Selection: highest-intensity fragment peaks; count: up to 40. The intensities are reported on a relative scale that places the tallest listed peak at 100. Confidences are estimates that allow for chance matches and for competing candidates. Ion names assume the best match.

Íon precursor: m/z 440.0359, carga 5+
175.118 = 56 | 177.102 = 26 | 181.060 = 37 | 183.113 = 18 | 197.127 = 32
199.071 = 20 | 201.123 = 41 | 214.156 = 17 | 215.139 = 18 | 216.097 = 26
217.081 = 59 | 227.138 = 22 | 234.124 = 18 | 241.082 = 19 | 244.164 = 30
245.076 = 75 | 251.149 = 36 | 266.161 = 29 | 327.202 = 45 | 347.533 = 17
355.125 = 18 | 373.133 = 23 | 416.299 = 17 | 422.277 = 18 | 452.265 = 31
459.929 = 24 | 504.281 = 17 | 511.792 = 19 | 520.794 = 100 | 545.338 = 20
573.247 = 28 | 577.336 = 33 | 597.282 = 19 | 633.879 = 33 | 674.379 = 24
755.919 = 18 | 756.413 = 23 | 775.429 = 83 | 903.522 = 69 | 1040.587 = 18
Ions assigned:
175.118 → y1
416.299 → y3
545.338 → y4
674.379 → y5
775.429 → y6
903.522 → y7
452.265 → y7++
1040.587 → y8
520.794 → y8++
347.533 → y8+++
577.336 → y9++
633.879 → y10++
755.919 → y12++
504.281 → y12+++
201.123 → b2
573.247 → b5
511.792 → y8-H2O++
183.113 → b2-H2O
216.097 → internal SQ
217.081 → internal ED-CO
245.076 → internal ED
251.149 → internal IH
266.161 → internal HK
355.125 → internal QED-H2O
373.133 → internal QED
ID: LSQEDLDEIIHKTEELKR [high]
Modified residues: none
Molecular formula: C94H158N26O34
Calculated monoisotopic mass: 2195.1434 Da
Matched intensity: 71%
Bond coverage: 12 of 17
Protein match: Peptidase M16C associated domain-containing protein (PHATRDRAFT_232, B7FSD7)
Position in protein: 484-501
Species: Phaeodactylum tricornutum
Neutral mass: 2195.143 Da
Order not shown by the fragments: L1-S2, Q3-D5, D7-E8, L16-K17

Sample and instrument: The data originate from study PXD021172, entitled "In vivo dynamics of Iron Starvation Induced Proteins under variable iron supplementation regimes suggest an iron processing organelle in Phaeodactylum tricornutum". The sample originates from Phaeodactylum tricornutum. The study follows the in vivo localisation of fluorescently tagged iron starvation induced proteins in the diatom Phaeodactylum tricornutum under different iron sources and iron status. A global proteomic analysis compared iron-deficient cells with iron-deficient cells exposed to the siderophore-analogue gallium-desferrichrome (Ga(III)-DFCH) to identify cellular responses to siderophores. Sample conditions: material: cells. The peptides come from proteins digested with trypsin. Instrument used: Q Exactive Plus.